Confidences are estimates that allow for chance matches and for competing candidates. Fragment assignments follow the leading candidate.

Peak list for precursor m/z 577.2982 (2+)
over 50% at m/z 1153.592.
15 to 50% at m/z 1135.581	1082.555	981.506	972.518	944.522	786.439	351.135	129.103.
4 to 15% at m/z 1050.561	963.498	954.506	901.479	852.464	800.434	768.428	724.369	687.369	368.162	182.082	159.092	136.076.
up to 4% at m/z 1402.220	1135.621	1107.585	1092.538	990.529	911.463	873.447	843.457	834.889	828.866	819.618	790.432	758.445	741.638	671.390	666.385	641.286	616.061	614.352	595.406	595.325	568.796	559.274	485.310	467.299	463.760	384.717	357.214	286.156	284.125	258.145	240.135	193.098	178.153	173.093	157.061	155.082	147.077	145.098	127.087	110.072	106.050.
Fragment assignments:
y_1+ +Y 182.082
y_2+ +W 368.162
y_4+ +KV 595.325
y_5+ +E 724.369
y_6+ +K 852.464
y_7+ +E 981.506
y_8+ +T 1082.555
b_2+ +AT 173.093
b_5+ +EKE 559.274
b_6+ +K 687.369
b_7+ +V 786.439
b_8+ +W 972.518
y_7-H2O+ 963.498
b_2-H2O+ 155.082
b_3-H2O+ 284.125
b_7-H2O+ 768.428
b_7-H2O++ 384.717
b_8-H2O+ 954.506
a_2+ 145.098
a_7+ 758.445
a_8+ 944.522
parent+ 1153.592
EKV internal 357.214
KEKV internal 485.310
Imm-Y 136.076
Imm-W 159.092
Top candidate: ATEKEKVWY (very strong, 99%)
Mods: none | Chemical formula: C54H80N12O16 | Theoretical neutral mass: 1152.5815 Da | Precursor error: +0.3 ppm | Observed mass: 1152.582 Da | Order not fixed by the main ion series: none

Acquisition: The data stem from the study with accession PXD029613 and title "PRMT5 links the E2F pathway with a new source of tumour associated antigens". Organism of origin: Homo sapiens. Sample conditions: strain: HCT116; material: colon cancer cells. The peptides were measured without protease digestion. Spectra from Orbitrap Fusion Lumos.